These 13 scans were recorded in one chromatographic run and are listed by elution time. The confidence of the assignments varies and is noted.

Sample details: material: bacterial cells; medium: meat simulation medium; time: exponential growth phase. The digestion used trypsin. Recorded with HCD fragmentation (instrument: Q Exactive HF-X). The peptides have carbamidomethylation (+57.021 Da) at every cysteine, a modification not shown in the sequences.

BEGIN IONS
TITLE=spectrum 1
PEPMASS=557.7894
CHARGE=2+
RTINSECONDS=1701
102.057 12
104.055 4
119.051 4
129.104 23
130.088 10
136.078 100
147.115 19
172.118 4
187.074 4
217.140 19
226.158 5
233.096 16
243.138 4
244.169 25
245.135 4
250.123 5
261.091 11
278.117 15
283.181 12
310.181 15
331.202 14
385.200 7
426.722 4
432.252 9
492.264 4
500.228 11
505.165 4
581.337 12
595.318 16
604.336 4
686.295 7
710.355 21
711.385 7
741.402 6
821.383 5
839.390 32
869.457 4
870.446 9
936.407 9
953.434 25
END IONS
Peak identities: y1-H2O at 129.104, a2 at 217.140, y1 at 147.115, imm E at 102.057, y1-NH3 at 130.088, y7 at 870.446, y6 at 741.402, b2 at 245.135, y5 at 604.336, y8++ at 492.264, imm M at 104.055, y7-H2O++ at 426.722
Ranked matches:
1. MIEHLNTEK	0.99
Monoisotopic mass: 1113.5488 Da | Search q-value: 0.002 | Protein's organism: Brochothrix thermosphacta | Observed mass: 1113.564 Da | Residues the ladder does not order: L5-E8
Probable co-eluting peptide: YNEDYTSPK [z=2] - y2 at 244.169, b2 at 278.117, y3 at 331.202, y4 at 432.252, y5 at 595.318, y7 at 839.390, y8 at 953.434

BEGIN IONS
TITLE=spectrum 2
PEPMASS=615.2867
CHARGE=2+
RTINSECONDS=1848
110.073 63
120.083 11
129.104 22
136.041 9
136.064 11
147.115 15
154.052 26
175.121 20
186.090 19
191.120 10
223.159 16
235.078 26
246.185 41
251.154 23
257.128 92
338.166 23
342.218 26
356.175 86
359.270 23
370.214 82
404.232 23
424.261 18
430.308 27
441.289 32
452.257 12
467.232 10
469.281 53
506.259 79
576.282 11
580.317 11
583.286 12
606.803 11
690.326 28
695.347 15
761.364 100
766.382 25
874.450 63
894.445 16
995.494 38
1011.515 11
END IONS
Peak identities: y8 at 995.494, b2 at 235.078, y6 at 766.382, y1 at 175.121, y7 at 894.445, y5 at 695.347, precursor-CH4SO++ at 583.286, y4 at 580.317, y3 at 467.232
Ranked matches:
1. SM(ox)TQADIYER	0.90
Monoisotopic mass: 1228.5394 Da | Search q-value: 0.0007 | Protein's organism: Brochothrix thermosphacta | Observed mass: 1228.559 Da | Residues the ladder does not order: S1-M2, Y8-E9
Probable co-eluting peptide: AFHLANGDTQR [z=2] - b3 at 356.175, y3 at 404.232, y5 at 576.282, y6 at 690.326, y7 at 761.364, y8 at 874.450, y9 at 1011.515

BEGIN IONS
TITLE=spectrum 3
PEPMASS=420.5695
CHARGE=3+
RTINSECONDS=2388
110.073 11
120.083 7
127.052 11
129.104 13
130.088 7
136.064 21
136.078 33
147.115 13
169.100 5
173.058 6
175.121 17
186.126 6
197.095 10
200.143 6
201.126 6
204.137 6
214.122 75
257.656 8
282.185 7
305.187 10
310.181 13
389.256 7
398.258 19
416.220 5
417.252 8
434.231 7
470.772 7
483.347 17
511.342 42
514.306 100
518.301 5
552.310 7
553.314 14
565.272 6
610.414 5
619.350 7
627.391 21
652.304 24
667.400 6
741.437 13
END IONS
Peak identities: imm Y at 136.078, y1 at 175.121, y5++ at 310.181, imm H at 110.073, y3 at 389.256, y8++ at 470.772, y5 at 619.350, y3-H2O++ at 186.126, y4 at 518.301
Ranked matches:
1. YGVHALTETIR	0.99
Monoisotopic mass: 1258.6670 Da | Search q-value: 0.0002 | Observed mass: 1258.687 Da | Residues the ladder does not order: Y1-V3, H4-L6, T9-I10

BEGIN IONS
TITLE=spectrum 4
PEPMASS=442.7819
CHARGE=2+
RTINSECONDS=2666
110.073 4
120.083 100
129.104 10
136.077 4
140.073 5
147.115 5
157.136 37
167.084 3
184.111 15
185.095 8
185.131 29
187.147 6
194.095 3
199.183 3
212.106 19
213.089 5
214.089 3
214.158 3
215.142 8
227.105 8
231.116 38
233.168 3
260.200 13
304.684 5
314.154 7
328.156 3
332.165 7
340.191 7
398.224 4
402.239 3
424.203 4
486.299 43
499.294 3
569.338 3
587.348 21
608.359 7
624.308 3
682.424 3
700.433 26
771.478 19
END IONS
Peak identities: y4 at 486.299, a2 at 157.136, b2 at 185.131, y6 at 700.433, y5 at 587.348, y7 at 771.478, y2 at 260.200, y1-H2O at 129.104, internal PEL at 340.191, y1 at 147.115, internal TPE at 328.156, y6-H2O at 682.424, y5-H2O at 569.338
Ranked matches:
1. LAITPELK	0.99
Monoisotopic mass: 883.5379 Da | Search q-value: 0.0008 | Observed mass: 883.549 Da | Residues the ladder does not order: P5-E6

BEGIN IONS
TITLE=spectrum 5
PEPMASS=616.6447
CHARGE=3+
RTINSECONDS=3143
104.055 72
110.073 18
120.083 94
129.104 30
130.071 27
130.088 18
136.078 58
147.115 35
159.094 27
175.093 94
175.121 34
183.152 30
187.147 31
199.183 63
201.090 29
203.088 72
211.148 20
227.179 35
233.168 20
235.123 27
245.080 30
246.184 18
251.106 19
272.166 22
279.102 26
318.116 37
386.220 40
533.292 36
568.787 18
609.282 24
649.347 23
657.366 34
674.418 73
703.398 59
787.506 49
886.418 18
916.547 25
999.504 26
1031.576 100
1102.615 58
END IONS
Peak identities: imm F at 120.083, imm M at 104.055, y6 at 703.398, y3 at 386.220, y4 at 533.292, y1 at 175.121, b5 at 609.282
Ranked matches:
1. KM(ox)SM(ox)VFQNFGLFPNR	0.90
Monoisotopic mass: 1846.8858 Da | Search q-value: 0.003 | Protein's organism: Brochothrix thermosphacta | Observed mass: 1846.912 Da | Residues the ladder does not order: K1-V5, F6-F9, G10-L11, P13-N14
Probable co-eluting peptide: MADELSELVVK [z=2] - y1 at 147.115, b2 at 203.088, y2 at 246.184, b3 at 318.116, y6 at 674.418, y7 at 787.506, y8 at 916.547, y9 at 1031.576, y10 at 1102.615

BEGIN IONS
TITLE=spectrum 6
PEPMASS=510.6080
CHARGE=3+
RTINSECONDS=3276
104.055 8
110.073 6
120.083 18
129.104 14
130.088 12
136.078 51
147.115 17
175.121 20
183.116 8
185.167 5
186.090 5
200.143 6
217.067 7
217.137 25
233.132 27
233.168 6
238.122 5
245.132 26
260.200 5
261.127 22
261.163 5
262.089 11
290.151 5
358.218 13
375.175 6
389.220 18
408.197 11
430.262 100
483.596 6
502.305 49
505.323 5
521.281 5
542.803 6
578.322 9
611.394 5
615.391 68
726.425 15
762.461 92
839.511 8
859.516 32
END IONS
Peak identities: y1 at 147.115, y6 at 726.425, y1-H2O at 129.104, y1-NH3 at 130.088, b2 at 262.089, y10++ at 578.322, imm M at 104.055, y7 at 839.511, b3 at 375.175, imm H at 110.073, y9++ at 542.803, y2 at 260.200, y5 at 611.394
Ranked matches:
1. M(ox)NLANMIDHTLLK	0.90
Monoisotopic mass: 1528.7742 Da | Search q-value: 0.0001 | Protein's organism: Brochothrix thermosphacta | Observed mass: 1528.802 Da | Residues the ladder does not order: M1-N2, N5-M6, H9-L11

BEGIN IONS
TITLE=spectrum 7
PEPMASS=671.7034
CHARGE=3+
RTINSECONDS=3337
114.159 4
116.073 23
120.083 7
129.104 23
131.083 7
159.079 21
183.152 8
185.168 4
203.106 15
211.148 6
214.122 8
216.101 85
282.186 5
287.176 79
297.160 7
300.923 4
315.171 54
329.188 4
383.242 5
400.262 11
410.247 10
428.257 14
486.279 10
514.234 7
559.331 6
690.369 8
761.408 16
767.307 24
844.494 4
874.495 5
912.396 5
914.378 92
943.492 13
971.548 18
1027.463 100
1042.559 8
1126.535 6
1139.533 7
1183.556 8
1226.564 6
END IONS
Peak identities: y9 at 971.548, y7 at 761.408, b9 at 943.492, y9++ at 486.279, y6 at 690.369, b10 at 1042.559, y5 at 559.331, y8 at 874.495, b3-NH3 at 282.186
Ranked matches:
1. AKVVESEAEVPLAMAEALR	0.90
Monoisotopic mass: 2012.0612 Da | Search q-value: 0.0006 | Protein's organism: Brochothrix thermosphacta | Observed mass: 2012.088 Da | Residues the ladder does not order: A1-E9, A15-R19

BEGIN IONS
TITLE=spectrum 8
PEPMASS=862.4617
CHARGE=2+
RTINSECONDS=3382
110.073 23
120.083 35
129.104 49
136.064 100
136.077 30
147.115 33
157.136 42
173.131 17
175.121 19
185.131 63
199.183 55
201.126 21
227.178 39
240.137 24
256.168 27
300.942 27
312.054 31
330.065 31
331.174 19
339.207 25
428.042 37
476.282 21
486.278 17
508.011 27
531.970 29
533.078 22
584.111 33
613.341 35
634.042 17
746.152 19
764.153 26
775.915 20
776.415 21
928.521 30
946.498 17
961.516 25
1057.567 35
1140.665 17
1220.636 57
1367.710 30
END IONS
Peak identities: b2 at 185.131, y10 at 1220.636, y1-H2O at 129.104, a2 at 157.136, y9 at 1057.567, imm F at 120.083, y5 at 613.341, y1 at 147.115, y11 at 1367.710, y8 at 928.521, imm Y at 136.077, b3 at 256.168, b4-H2O at 339.207, imm H at 110.073, y4 at 476.282, b5-H2O at 486.278
Ranked matches:
1. ALATFYETTIHDLTK	0.99
Monoisotopic mass: 1722.8829 Da | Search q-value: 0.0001 | Protein's organism: Brochothrix thermosphacta | Observed mass: 1722.909 Da | Residues the ladder does not order: A1-L2, T8-I10, D12-T14

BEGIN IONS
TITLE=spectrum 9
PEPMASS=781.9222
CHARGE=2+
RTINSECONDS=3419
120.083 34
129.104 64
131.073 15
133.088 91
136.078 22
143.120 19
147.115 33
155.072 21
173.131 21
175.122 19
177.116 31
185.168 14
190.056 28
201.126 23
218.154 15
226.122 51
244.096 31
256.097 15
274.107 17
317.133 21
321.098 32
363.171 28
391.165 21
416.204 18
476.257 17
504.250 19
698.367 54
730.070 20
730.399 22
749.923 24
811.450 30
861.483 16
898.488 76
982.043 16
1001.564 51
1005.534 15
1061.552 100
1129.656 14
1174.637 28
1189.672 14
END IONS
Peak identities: y1-H2O at 129.104, y9 at 1001.564, y1 at 147.115, b2 at 321.098, b1 at 190.056, precursor-CH4SO++ at 749.923, y10 at 1129.656
Ranked matches:
1. (ac)-M(ox)MIKPSIDSLLEK	0.80
2. (ac)-MM(ox)IKPSIDSLLEK	0.10
The site of the modification is ambiguous.
Protein's organism: Brochothrix thermosphacta | Observed mass: 1561.830 Da

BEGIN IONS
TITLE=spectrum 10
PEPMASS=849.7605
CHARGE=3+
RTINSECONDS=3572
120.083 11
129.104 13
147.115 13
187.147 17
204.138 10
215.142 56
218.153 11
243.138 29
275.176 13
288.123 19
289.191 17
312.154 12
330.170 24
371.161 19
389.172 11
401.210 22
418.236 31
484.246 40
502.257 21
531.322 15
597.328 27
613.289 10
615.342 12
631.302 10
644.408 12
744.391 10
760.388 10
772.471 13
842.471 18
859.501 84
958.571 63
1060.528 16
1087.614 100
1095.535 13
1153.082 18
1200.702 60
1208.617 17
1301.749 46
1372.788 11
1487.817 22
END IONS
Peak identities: a2 at 215.142, b2 at 243.138, y5 at 597.328, y20++ at 1153.082, y10 at 1208.617, y18++ at 1060.528, y9 at 1095.535, imm F at 120.083, y6 at 760.388
Ranked matches:
1. LEGQSNETIMHVLSTFYGVEHR	0.60
Observed mass: 2546.260 Da

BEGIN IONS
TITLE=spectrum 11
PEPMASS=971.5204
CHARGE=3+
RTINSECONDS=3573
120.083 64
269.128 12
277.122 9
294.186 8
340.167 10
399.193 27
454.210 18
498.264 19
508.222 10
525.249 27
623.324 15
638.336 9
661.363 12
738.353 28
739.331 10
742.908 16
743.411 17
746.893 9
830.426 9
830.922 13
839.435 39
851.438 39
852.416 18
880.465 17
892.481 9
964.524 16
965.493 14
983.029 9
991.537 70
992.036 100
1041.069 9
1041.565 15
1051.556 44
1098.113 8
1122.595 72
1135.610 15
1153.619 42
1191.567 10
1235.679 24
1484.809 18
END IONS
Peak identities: y10 at 1122.595, imm F at 120.083, y9 at 1051.556, b10 at 1153.619, y7 at 851.438, b16++ at 839.435, y6 at 738.353, internal PGNANA at 525.249, y11 at 1235.679, internal PGNAN at 454.210, y17++ at 880.465, y8 at 964.524, y5 at 623.324, b10-H2O at 1135.610, b16-NH3++ at 830.922, internal PGN at 269.128, internal PGNA at 340.167, b14++ at 746.893, b16-H2O++ at 830.426, y2 at 294.186
Ranked matches:
1. VNNTLIM(ox)HTLPGNANAIASLIDNSQFK	0.90
Monoisotopic mass: 2911.4862 Da | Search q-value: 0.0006 | Protein's organism: Brochothrix thermosphacta | Observed mass: 2911.539 Da | Residues the ladder does not order: V1-L10, P11-A14, N15-A16, N23-Q25, F26-K27

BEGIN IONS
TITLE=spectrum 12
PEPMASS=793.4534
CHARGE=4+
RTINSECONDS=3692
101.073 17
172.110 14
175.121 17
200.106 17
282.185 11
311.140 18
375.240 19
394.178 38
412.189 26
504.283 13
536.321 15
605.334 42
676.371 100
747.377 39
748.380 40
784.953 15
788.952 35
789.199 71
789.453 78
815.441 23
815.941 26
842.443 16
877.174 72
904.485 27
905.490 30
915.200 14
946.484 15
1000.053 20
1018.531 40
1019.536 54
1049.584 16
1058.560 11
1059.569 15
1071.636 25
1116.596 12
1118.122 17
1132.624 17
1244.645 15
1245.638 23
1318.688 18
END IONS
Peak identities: precursor-NH3++++ 13C at 789.453, y25+++ at 877.174, precursor-NH3++++ at 789.199, precursor-H2O++++ at 788.952, b15++ at 815.941, b4-NH3 at 412.189, y10 at 1071.636, b19++ at 1000.053, b3-NH3 at 311.140, y1 at 175.121, b2 at 200.106, y21++ at 1118.122, a1 at 101.073, b16-H2O++ at 842.443, y20++ at 1049.584, y10++ at 536.321, a2 at 172.110, internal LPA at 282.185
Ranked matches:
1. QAQTLPAILHVDEVDALLATPDKTTALGLR	0.60
Observed mass: 3169.784 Da
Probable co-eluting peptide: GKDFDLAPTIGELNDIATESLR [z=3] - y3 at 375.240, y4 at 504.283, y5 at 605.334, y6 at 676.371, b7 at 747.377, y8 at 904.485, y9 at 1018.531

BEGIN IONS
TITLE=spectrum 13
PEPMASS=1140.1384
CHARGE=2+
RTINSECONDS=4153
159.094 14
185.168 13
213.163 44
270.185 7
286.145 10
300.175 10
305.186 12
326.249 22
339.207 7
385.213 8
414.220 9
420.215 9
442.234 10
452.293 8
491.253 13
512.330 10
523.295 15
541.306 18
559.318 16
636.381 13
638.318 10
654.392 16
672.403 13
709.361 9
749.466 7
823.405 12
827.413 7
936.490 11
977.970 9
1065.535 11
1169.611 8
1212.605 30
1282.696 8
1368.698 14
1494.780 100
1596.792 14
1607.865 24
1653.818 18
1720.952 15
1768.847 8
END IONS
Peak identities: y13 at 1494.780, y14 at 1607.865, b6-H2O at 541.306, b7-H2O at 654.392, b6 at 559.318, y15 at 1720.952, b7 at 672.403, b3-H2O at 286.145, b5-H2O at 442.234, b4-H2O at 385.213, y11 at 1282.696, y10 at 1169.611, internal GVI at 270.185
Ranked matches:
1. TTTVGVIIPDISNVFYAELAR	0.90
Monoisotopic mass: 2278.2209 Da | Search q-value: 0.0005 | Protein's organism: Brochothrix thermosphacta | Observed mass: 2278.262 Da | Residues the ladder does not order: T1-V6, P9-D10, S12-R21
Probable co-eluting peptide: LVIWNGPMGVFELNAFADGTK [z=2] - b2 at 213.163, y3 at 305.186, b3 at 326.249, y4 at 420.215, y5 at 491.253, b4 at 512.330, y7 at 709.361, y8 at 823.405, y9 at 936.490, y10 at 1065.535, y11 at 1212.605, y13 at 1368.698, y15 at 1596.792, y16 at 1653.818